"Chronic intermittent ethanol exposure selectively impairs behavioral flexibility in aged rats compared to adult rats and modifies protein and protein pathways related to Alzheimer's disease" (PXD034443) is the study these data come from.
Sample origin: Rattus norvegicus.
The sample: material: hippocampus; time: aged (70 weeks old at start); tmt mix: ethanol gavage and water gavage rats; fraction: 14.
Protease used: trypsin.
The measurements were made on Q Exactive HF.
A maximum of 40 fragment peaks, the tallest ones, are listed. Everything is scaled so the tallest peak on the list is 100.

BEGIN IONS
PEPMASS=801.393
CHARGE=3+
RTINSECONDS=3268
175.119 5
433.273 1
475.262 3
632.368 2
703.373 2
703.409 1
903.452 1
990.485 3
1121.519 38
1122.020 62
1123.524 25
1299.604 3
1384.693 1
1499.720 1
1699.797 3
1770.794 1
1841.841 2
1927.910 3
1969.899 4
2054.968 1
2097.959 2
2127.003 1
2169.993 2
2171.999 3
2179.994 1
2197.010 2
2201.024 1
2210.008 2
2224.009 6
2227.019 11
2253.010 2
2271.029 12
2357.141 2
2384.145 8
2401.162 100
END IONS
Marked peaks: no assignments
Call: not identified
Precursor neutral mass: 2401.157 Da